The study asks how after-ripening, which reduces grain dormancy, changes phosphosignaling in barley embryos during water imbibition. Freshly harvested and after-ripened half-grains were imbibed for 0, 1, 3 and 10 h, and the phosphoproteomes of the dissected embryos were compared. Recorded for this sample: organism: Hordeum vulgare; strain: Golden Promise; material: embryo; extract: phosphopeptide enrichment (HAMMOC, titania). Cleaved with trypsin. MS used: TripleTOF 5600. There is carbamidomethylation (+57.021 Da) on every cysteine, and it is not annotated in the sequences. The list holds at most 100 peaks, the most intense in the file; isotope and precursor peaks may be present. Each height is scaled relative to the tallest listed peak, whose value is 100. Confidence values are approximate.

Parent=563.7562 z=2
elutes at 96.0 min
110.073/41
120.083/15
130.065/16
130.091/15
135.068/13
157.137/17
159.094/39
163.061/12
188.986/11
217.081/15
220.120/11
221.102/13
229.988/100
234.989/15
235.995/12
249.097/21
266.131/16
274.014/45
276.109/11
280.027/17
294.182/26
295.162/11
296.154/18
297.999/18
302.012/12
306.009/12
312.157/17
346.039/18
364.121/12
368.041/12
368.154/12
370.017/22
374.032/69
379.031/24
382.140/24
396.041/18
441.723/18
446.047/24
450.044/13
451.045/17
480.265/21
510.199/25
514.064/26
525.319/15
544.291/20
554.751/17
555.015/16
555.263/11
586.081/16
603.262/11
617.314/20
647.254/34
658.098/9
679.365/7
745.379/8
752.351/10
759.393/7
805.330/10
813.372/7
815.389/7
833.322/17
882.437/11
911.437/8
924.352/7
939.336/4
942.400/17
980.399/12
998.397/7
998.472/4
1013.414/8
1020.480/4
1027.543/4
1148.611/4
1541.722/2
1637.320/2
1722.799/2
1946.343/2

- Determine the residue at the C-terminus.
  K = lysine.

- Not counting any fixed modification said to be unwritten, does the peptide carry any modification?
  None to report.

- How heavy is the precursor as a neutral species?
  1125.498 Da, from (m/z − 1.00728) × 2.

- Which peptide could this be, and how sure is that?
  DEHQHWFK
P(correct): 0.99

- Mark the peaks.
  110.073 is immonium H | 120.083 is immonium F | 159.094 is immonium W | 217.081 is a2 | 294.182 is y2 | 364.121 is b3-H2O | 382.140 is b3 | 441.723 is y6++ | 480.265 is y3 | 510.199 is b4 | 554.751 is parent-H2O++ | 617.314 is y4 | 647.254 is b5 | 745.379 is y5 | 833.322 is b6 | 882.437 is y6 | 980.399 is b7

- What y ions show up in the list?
  y2, y3, y4, y5 and y6.

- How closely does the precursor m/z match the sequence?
  Error in ppm: -1.2 (calculated m/z 563.7569).

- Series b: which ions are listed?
  b3, b4, b5, b6 and b7.

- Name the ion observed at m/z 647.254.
  The peak at m/z 647.254 is b5: the first 5 residues (DEHQH), charge 1+.